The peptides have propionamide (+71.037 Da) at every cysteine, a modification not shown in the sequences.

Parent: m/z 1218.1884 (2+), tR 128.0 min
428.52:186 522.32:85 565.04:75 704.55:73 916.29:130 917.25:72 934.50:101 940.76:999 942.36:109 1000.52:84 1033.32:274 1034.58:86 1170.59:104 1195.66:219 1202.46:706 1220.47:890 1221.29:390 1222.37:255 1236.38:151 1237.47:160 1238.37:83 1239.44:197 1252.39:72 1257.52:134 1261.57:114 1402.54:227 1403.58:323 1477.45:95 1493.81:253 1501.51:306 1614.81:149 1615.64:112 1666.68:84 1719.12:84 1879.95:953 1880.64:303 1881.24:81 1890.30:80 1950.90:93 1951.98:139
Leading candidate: LGANEAPPAIVSIFLGDQLTPALK
Probability: 90%
Modified residues: none
Formula: C112H183N27O33
Calculated mass: 2434.3472 Da
Bond coverage: 7 of 23
Organism: Eubacterium maltosivorans
Ions assigned:
* 916.29 = b10-H2O
* 934.50 = b10
* 940.76 = y18^2+
* 942.36 = y9
* 1033.32 = b11
* 1202.46 = y11
* 1402.54 = y13
* 1493.81 = b15
* 1501.51 = y14
* 1614.81 = y15
* 1615.64 = y15 M+1
* 1879.95 = y18
* 1950.90 = y19

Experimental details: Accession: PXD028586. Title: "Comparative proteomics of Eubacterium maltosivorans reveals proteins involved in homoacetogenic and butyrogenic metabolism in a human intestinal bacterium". Material from Eubacterium maltosivorans was analysed. Conditions of this sample: material: cells; time: late exponential phase. The enzyme used for digestion was trypsin. MS/MS on LTQ Orbitrap, fragmentation by CID. Expect fragment mass errors of up to 0.5 m/z.